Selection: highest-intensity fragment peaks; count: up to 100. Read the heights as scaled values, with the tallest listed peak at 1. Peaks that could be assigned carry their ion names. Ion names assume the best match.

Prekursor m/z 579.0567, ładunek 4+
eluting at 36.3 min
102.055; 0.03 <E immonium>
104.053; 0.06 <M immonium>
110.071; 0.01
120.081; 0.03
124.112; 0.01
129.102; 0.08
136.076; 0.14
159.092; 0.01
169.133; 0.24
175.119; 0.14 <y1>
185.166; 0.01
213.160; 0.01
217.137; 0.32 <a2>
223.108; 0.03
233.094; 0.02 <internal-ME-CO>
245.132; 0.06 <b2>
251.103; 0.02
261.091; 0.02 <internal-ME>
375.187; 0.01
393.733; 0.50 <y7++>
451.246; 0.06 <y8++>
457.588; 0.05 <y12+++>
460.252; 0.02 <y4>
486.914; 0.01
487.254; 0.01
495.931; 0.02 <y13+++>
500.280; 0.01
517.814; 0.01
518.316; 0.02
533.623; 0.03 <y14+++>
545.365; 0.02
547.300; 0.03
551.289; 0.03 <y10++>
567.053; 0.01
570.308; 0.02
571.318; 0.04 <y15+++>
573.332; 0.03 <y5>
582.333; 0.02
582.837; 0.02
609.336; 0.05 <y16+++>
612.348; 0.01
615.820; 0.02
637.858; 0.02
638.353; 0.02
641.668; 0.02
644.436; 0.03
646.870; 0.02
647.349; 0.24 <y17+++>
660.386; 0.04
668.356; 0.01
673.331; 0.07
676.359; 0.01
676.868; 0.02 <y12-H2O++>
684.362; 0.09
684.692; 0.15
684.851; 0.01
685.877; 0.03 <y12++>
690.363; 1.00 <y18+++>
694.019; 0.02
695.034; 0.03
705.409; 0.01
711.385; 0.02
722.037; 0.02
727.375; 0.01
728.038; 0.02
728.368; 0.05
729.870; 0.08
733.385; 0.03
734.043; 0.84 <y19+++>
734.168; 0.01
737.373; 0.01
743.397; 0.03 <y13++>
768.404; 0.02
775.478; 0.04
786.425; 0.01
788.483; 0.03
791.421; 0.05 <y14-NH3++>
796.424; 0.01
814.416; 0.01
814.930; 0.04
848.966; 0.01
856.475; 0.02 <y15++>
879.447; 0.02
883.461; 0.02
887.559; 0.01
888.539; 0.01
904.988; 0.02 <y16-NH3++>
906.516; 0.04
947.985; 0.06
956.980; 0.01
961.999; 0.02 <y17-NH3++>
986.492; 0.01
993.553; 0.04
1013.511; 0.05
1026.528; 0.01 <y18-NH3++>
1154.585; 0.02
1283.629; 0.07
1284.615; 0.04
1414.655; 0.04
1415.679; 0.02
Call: IMENNLLDRLAEDGRLGIDR
Reliability: 0.99
Other possibilities: none close
Elemental formula: C96H165N31O33S; Monoisotopic mass: 2312.1907 Da; Explained intensity: 62%; Backbone bonds with an ion: 14 of 19; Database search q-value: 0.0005; From protein: Adenylosuccinate lyase (Amuc_1941, B2UNN8); Location: 408-427; Protein's organism: Akkermansia muciniphila; Observed mass: 2312.198 Da; Order not fixed by the main ion series: R9-L10, A11-E12, G14-R15, G17-D19
Likely also present: YSMMVTLLAK/2 at m/z 578.81, with b2 251.103, y5 545.365, y6 644.436, y7 775.478, y8 906.516, y9 993.553

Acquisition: Organism(s): Akkermansia muciniphila ATCC BAA-835. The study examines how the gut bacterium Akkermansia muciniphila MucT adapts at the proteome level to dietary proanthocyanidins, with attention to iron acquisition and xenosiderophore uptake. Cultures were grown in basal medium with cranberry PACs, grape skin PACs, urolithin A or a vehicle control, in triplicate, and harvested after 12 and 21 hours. Conditions of this sample: strain: MucT (ATCC BAA-835); material: cells; medium: basal medium; treatment: vehicle control; time: 12 h. Cleavage enzyme: trypsin. Fragmentation was carried out by HCD, with Orbitrap Exploris 480 as the instrument.